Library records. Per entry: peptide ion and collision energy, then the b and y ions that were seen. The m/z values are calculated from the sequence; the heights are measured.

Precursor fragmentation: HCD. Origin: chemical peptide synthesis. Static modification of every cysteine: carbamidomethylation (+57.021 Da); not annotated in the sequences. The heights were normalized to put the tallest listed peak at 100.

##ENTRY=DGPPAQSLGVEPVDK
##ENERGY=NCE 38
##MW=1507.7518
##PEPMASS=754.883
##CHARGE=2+
ProductMz	Rel. Int.	label
458.261	100.0	y(4)
262.140	60.0	y(2)
270.108	19.0	b(3)
147.113	16.0	y(1)
743.393	15.0	y(7)
587.304	12.0	y(5)
361.208	10.0	y(3)
943.509	9.0	y(9)
367.161	8.0	b(4)
438.198	8.0	b(5)
668.859	7.0	y(13)(2+)
1239.658	7.0	y(12)
856.477	5.0	y(8)
173.056	3.0	b(2)
686.372	3.0	y(6)
1142.605	3.0	y(11)
536.288	2.0	y(10)(2+)
566.257	2.0	b(6)
620.333	2.0	y(12)(2+)
1071.568	2.0	y(10)
$$$$

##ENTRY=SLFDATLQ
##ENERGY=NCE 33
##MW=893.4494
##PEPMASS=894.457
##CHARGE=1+
ProductMz	Rel. Int.	label
147.076	100.0	y(1)
201.123	75.0	b(2)
463.219	65.0	b(4)
260.160	49.0	y(2)
635.304	36.0	b(6)
348.192	30.0	b(3)
534.256	24.0	b(5)
361.208	17.0	y(3)
$$$$

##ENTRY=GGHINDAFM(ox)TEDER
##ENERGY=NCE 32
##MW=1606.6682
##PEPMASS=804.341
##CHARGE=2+
ProductMz	Rel. Int.	label
252.109	100.0	b(3)
1243.490	26.0	y(10)
365.193	22.0	b(4)
304.162	18.0	y(2)
175.119	13.0	y(1)
1014.420	10.0	y(8)
1356.574	10.0	y(11)
594.263	9.0	b(6)
649.279	9.0	y(5)
747.320	9.0	y(12)(2+)
479.236	7.0	b(5)
665.300	7.0	b(7)
796.314	7.0	y(6)
943.383	7.0	y(7)
1129.447	7.0	y(9)
419.188	6.0	y(3)
812.369	5.0	b(8)
548.231	4.0	y(4)
959.404	2.0	b(9)
1304.521	2.0	b(12)
1060.452	1.0	b(10)
$$$$

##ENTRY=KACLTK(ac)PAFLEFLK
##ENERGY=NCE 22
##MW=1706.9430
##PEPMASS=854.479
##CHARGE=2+
ProductMz	Rel. Int.	label
964.550	100.0	y(8)
744.407	68.0	b(6)
790.431	41.0	y(13)(2+)
1235.703	36.0	y(10)
724.884	34.0	b(12)(2+)
473.254	27.0	b(4)
651.350	27.0	b(11)(2+)
754.913	26.0	y(12)(2+)
781.426	25.0	b(13)(2+)
1301.692	24.0	b(11)
407.265	22.0	y(3)
1134.656	20.0	y(9)
147.113	17.0	y(1)
1059.566	17.0	b(9)
536.308	16.0	y(4)
260.197	10.0	y(2)
1579.855	10.0	y(13)
574.302	8.0	b(5)
1448.761	8.0	b(12)
1508.818	8.0	y(12)
200.139	7.0	b(2)
912.497	7.0	b(8)
1348.787	7.0	y(11)
530.286	6.0	b(9)(2+)
649.392	6.0	y(5)
796.460	6.0	y(6)
1172.650	5.0	b(10)
$$$$

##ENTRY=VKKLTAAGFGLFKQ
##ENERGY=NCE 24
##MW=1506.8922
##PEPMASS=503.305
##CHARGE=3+
ProductMz	Rel. Int.	label
592.345	100.0	y(5)
422.240	43.0	y(3)
458.784	42.0	b(9)(2+)
147.076	38.0	y(1)
681.419	35.0	b(13)(2+)
796.435	27.0	y(7)
370.211	26.0	y(6)(2+)
640.872	23.0	y(12)(2+)
356.739	21.0	b(7)(2+)
535.324	21.0	y(4)
769.493	21.0	b(8)
543.837	20.0	b(11)(2+)
275.171	19.0	y(2)
487.295	16.0	b(10)(2+)
712.472	16.0	b(7)
617.371	13.0	b(12)(2+)
704.919	13.0	y(13)(2+)
739.414	13.0	y(6)
385.250	12.0	b(8)(2+)
228.171	7.0	b(2)
398.721	7.0	y(7)(2+)
321.221	6.0	b(6)(2+)
434.240	6.0	y(8)(2+)
867.472	6.0	y(8)
916.561	6.0	b(9)
268.166	5.0	y(4)(2+)
296.676	5.0	y(5)(2+)
973.583	5.0	b(10)
1233.735	5.0	b(12)
570.397	4.0	b(5)
1086.667	4.0	b(11)
469.350	3.0	b(4)
356.266	2.0	b(3)
469.758	2.0	y(9)(2+)
285.702	1.0	b(5)(2+)
938.509	1.0	y(9)
$$$$